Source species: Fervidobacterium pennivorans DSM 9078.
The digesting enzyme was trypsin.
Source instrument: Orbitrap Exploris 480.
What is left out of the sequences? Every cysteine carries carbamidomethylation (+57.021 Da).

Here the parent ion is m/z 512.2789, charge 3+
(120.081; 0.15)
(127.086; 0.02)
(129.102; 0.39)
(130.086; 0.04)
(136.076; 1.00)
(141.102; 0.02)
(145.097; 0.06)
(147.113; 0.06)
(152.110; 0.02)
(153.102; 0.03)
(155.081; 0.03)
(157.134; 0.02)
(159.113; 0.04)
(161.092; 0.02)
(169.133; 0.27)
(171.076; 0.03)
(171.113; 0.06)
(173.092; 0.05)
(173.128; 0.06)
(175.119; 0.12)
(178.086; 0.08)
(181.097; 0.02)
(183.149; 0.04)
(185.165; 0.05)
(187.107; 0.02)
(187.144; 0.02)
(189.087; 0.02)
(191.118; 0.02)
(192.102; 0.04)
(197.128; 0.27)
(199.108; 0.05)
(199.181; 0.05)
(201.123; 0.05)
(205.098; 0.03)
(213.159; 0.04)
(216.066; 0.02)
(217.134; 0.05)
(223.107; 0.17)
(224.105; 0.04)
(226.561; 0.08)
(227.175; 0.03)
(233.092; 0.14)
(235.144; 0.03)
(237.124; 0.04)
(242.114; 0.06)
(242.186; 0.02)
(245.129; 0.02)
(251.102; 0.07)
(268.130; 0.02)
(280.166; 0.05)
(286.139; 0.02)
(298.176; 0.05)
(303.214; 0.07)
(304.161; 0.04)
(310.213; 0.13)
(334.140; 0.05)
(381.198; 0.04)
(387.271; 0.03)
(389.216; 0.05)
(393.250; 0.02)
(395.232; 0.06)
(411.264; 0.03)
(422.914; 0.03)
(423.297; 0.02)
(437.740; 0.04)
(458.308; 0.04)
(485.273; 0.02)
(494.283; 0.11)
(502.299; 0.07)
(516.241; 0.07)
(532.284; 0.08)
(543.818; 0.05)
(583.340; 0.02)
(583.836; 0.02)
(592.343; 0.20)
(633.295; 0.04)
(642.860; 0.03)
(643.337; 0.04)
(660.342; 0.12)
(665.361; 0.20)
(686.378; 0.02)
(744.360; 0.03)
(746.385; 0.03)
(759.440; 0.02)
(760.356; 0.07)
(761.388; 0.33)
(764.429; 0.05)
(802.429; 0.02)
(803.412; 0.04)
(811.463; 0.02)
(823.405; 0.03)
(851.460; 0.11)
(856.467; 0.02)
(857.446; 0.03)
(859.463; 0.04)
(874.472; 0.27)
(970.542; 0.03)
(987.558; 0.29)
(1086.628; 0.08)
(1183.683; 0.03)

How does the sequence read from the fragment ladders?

In neutral form, the 3+ precursor at m/z 512.2789 has a mass of 1533.815 Da.

Beginning at water plus a proton (19.018), read the y ions from the C-terminus:
y1 147.113: +128.095 = K
y2 303.214: +156.101 = R
y4 532.284: +229.070 = perhaps D + N (order unknown)
y5 660.342: +128.058 = Q
y6 761.388: +101.046 = T
y7 874.472: +113.084 = L/I
y8 987.558: +113.086 = L/I
y9 1086.628: +99.070 = V
y10 1183.683: +97.055 = P
Step from the last y ion to MH+: 351.14 = an unread stretch

Combined: <351.14>PVLLTQ<229.070>RK. These steps give only the mass of each gap. Mass does not tell L from I, so L stands for either.

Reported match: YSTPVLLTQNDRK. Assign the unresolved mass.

351.14: YST, 351.143 by calculation
229.070: ND, 229.070 by calculation
Total: 1533.815 Da calculated, 1533.815 Da from the precursor.

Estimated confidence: very high
What each peak is:
| m/z | ion |
|---|---|
| 129.10 | y1-H2O |
| 130.09 | y1-NH3 |
| 136.08 | Imm-Y |
| 147.11 | y1 |
| 152.11 | y2^2+ |
| 161.09 | int(ST-CO) |
| 169.13 | int(PV-CO) |
| 171.08 | int(ST-H2O) |
| 171.11 | int(TP-CO) |
| 181.10 | int(TP-H2O) |
| 185.17 | int(VL-CO) |
| 189.09 | int(ST) |
| 197.13 | int(PV) |
| 199.11 | int(TP) |
| 199.18 | int(LL-CO) |
| 213.16 | int(VL) |
| 223.11 | a2 |
| 227.18 | int(LL) |
| 233.09 | b2-H2O |
| 251.10 | b2 |
| 268.13 | int(STP-H2O) |
| 280.17 | int(TPV-H2O) |
| 286.14 | int(STP) |
| 298.18 | int(TPV) |
| 303.21 | y2 |
| 310.21 | int(PVL) |
| 334.14 | b3-H2O |
| 381.20 | y6^2+ |
| 395.23 | y10^3+ |
| 423.30 | int(PVLL) |
| 437.74 | y7^2+ |
| 485.27 | y8-H2O^2+ |
| 494.28 | y8^2+ |
| 532.28 | y4 |
| 543.82 | y9^2+ |
| 583.34 | y10-H2O^2+ |
| 583.84 | y10-NH3^2+ |
| 592.34 | y10^2+ |
| 660.34 | y5 |
| 686.38 | y12^2+ |
| 744.36 | y6-NH3 |
| 761.39 | y6 |
| 856.47 | y7-H2O |
| 857.45 | y7-NH3 |
| 874.47 | y7 |
| 987.56 | y8 |
| 1086.63 | y9 |
| 1183.68 | y10 |